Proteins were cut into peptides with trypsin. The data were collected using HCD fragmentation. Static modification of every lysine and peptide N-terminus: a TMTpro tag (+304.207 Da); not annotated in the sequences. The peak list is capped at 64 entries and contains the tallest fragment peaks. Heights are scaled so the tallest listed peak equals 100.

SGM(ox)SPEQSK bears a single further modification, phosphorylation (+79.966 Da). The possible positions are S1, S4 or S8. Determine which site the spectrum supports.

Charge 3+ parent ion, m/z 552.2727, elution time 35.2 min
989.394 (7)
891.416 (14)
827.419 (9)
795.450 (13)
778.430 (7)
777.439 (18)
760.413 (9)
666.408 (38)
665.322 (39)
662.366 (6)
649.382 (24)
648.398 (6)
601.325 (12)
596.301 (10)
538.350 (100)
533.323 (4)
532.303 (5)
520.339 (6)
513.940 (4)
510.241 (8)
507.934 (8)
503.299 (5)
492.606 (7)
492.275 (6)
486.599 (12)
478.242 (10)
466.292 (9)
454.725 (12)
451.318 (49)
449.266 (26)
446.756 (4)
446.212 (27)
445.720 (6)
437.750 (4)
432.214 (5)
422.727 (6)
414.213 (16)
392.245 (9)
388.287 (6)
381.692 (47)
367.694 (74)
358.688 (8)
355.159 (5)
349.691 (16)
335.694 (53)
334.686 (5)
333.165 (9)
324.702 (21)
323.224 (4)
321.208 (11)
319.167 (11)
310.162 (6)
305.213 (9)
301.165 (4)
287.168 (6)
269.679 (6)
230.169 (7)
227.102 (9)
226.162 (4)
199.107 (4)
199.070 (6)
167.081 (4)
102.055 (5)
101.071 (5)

So it is S4: SGM(ox)S(ph)PEQSK. Judged by b1 at 392.245, b2 at 449.266 and b3 at 596.301, the fit is to S4 and not to S1. When tested against y2 at 538.350, y3 at 666.408 and y4 at 795.450, the placement at S4 holds and the placement at S8 does not.

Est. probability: 99%
Marked peaks:
- 101.071: Q immonium
- 102.055: E immonium
- 199.107: internal PE-CO
- 226.162: y1++
- 227.102: internal PE
- 269.679: y2++
- 305.213: cleaved tag
- 324.702: y3-H2O++
- 355.159: internal PEQ
- 392.245: b1
- 437.750: y5-H2O++
- 446.756: y5++
- 449.266: b2
- 451.318: y1
- 520.339: y2-H2O
- 532.303: b3-CH4SO
- 538.350: y2
- 596.301: b3
- 648.398: y3-H2O
- 649.382: y3-NH3
- 665.322: b4-H3PO4
- 666.408: y3
- 777.439: y4-H2O
- 778.430: y4-NH3
- 795.450: y4
- 891.416: b6-H3PO4
- 989.394: b6